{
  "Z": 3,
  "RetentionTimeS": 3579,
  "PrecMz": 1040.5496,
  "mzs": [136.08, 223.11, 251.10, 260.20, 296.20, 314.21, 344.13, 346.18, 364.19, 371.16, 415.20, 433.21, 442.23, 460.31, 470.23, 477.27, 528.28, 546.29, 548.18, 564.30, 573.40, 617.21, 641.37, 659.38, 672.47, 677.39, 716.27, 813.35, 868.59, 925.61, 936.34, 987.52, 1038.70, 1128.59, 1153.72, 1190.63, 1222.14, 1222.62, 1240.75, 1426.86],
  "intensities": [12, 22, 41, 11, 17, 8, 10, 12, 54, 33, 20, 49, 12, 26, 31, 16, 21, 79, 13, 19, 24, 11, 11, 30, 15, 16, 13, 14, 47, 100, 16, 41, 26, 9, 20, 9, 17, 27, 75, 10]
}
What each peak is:
ion	m/z
y2	260.20
y4	460.31
y5	573.40
y6	672.47
y8	868.59
y9	925.61
y10	1038.70
y11	1153.72
y12	1240.75
y14	1426.86
y19^2	987.52
y24^2	1222.14
b2	251.10
b3	364.19
b4	477.27
b5	564.30
b6	677.39
b3-18	346.18
b5-18	546.29
b6-18	659.38
b11-18	1128.59
a2	223.11
int. PVV	296.20
int. LLS	314.21
int. PMD	344.13
int. PTGD	371.16
int. PTGDV	470.23
int. PMDGM(+15.99)	548.18
Y immonium	136.08
Possible peptides:
1. SYLLSLPTGDVPMDGM(+15.99)SVSDLGPVVLSLLK [50%]
2. SYLLSLPTGDVPM(+15.99)DGMSVSDLGPVVLSLLK [45%]
Localization is not certain.
Source protein: NmrA-like family domain-containing protein 1 (NMRAL1, Q9HBL8)
Neutral mass: 3118.627 Da

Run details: Biological source: Homo sapiens. Proteolysis: trypsin. Precursors were fragmented using HCD.